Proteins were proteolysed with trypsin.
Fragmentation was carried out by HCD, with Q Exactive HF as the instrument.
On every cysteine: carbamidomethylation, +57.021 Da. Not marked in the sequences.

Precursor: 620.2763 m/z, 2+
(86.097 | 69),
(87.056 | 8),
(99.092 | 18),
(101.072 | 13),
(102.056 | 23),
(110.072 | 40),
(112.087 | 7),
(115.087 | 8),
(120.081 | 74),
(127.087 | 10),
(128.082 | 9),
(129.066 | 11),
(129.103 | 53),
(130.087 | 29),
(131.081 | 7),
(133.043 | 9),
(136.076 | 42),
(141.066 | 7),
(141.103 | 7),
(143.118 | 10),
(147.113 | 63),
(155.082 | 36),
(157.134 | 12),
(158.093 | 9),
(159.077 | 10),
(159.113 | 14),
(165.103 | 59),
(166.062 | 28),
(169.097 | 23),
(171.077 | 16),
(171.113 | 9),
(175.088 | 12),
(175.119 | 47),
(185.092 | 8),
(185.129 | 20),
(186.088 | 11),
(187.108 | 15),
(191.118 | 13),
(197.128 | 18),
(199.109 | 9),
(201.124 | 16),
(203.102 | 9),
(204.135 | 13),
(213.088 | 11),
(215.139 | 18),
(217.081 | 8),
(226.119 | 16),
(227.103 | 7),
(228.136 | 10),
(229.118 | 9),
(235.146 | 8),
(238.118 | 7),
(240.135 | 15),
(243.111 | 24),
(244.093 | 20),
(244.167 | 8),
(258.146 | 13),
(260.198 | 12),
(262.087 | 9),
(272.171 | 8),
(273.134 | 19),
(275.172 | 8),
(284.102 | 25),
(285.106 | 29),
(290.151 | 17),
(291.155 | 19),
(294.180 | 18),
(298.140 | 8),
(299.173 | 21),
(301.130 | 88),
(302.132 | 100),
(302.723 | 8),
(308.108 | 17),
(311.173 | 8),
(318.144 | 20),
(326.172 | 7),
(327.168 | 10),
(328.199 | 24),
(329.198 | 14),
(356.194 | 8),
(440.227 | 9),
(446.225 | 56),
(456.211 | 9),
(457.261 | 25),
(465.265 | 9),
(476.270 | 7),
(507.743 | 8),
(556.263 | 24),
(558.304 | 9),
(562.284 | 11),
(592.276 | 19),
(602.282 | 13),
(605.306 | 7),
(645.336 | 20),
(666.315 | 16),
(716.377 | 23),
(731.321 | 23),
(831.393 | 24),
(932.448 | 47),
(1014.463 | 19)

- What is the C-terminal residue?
  Arginine, written R.

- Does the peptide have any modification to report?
  Modifications to report: none.

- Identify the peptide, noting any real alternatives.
  FCTDASTPANR, probability 0.99

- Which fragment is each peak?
  87.056 = imm. N, 112.087 = imm. R-NH3, 120.081 = imm. F, 133.043 = imm. C(cam), 158.093 = y(1)-NH3, 175.119 = y(1), 308.108 = b(2), 440.227 = y(4)-NH3, 457.261 = y(4), 558.304 = y(5), 645.336 = y(6), 716.377 = y(7), 831.393 = y(8), 932.448 = y(9)

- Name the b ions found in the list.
  b2.

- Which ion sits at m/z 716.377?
  The signal at m/z 716.377 corresponds to y(7), namely the last 7 residues (ASTPANR), charge 1+.

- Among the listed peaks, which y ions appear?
  y1, y4, y5, y6, y7, y8 and y9.